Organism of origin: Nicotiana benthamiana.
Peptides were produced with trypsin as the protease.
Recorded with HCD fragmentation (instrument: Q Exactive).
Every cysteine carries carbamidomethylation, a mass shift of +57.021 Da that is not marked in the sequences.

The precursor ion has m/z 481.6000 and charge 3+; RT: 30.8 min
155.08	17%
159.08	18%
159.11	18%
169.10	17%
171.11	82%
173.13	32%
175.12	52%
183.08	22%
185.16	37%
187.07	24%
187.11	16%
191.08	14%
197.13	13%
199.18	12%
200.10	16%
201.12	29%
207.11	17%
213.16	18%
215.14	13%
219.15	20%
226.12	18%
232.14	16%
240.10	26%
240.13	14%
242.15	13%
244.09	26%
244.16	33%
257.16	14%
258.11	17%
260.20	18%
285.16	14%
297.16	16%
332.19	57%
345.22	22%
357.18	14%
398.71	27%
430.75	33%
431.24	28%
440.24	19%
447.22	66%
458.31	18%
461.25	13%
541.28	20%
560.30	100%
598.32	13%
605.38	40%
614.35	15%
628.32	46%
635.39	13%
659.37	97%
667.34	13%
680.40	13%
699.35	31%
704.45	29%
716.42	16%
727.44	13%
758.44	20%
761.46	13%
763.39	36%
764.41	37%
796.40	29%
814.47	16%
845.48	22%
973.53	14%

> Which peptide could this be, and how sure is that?
- AVLGEGASVVLDGQK - 99%

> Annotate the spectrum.
171.11 b2, 240.10 internal-EGA-H2O, 244.09 internal-GEG, 257.16 y2-H2O, 258.11 internal-EGA, 332.19 y3, 357.18 internal-LGEG, 447.22 y4, 560.30 y5, 598.32 b7, 659.37 y6, 667.34 b8-H2O, 758.44 y7, 845.48 y8, 973.53 y10